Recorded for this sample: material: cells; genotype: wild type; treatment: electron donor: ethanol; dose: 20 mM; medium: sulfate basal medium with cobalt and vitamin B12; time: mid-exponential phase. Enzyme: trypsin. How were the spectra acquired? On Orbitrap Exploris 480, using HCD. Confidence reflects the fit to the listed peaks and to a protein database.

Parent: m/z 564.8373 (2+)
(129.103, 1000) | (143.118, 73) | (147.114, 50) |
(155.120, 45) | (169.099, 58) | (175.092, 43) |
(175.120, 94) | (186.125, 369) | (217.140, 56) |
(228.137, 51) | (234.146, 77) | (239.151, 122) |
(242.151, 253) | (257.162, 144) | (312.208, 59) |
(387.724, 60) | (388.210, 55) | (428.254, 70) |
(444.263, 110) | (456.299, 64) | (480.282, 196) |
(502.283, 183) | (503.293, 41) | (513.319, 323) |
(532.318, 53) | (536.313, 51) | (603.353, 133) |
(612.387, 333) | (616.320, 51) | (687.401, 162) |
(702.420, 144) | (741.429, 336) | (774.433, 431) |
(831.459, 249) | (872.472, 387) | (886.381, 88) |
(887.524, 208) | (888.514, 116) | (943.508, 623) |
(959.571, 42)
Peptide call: GAILSGKPMVR - 0.99
Formula: C49H89N15O13S; Cleavages seen: 5 of 10; Protein match: PAS domain S-box protein (C3Y92_00910, A0A4P6HHQ1); Protein positions: 325-335; Stretches of unproven order: G1-I3, G6-K7, P8-V10
Fragment ions:
mz,ion
175.120,y1
242.151,b3
257.162,y2-NH3
387.724,y7++
444.263,y8++
502.283,y4
687.401,y6
774.433,y7
887.524,y8